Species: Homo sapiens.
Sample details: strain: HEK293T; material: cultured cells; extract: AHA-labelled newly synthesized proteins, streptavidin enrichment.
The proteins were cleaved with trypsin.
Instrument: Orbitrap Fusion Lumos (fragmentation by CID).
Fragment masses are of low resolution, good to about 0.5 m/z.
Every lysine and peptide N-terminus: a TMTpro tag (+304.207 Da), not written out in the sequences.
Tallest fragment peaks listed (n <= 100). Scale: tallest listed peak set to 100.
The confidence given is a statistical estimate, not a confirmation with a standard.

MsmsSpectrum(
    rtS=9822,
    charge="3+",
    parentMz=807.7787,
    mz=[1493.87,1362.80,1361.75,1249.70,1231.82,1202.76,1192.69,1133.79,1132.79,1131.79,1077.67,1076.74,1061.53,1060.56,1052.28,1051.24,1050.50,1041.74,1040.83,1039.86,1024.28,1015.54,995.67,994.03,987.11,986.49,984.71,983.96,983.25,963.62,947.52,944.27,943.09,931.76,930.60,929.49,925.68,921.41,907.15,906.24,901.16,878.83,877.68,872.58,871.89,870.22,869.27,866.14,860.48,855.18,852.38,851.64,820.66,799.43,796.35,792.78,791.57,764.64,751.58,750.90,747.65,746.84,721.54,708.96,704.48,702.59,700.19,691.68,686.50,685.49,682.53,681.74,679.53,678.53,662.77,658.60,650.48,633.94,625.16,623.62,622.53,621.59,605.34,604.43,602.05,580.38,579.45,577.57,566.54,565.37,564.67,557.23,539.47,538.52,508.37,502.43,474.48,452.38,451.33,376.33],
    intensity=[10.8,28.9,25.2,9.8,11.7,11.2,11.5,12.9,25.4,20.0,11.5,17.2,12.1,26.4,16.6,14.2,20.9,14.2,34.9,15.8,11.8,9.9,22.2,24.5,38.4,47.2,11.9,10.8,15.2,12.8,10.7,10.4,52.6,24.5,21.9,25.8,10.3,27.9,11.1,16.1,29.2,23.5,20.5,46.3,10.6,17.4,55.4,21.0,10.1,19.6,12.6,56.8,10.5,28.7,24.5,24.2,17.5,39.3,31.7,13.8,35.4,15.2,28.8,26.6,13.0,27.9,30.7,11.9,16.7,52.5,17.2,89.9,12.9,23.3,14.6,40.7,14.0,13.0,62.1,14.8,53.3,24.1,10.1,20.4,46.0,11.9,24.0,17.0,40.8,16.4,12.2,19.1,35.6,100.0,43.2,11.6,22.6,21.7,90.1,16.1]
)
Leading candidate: FLILGDIDGLMDEFSK
ID confidence: 99%
Runners-up: none in contention
Mods: only the fixed ones | Formula: C99[13C]14H179N19[15N]4O32S | Theoretical neutral mass: 2420.3158 Da | Precursor mass error: -0.6 ppm | Explained intensity: 33% | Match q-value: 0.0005 | Protein match: Nuclear pore complex protein Nup107 (NUP107, P57740) | Residues: 518-533 | Organism: Homo sapiens | Observed mass: 2420.314 Da
Ions assigned:
451.33,y1
538.52,y2
539.47,y2 13C
565.37,b2
625.16,b9^2
650.48,a3
678.53,b3
679.53,b3 13C
681.74,b10^2
685.49,y3
686.50,y3 13C
791.57,b4
869.27,b13^2
872.58,y13^2
929.49,y5
963.62,b6
986.49,b15^2
1060.56,y6
1061.53,y6 13C
1076.74,b7
1077.67,b7 13C
1361.75,b10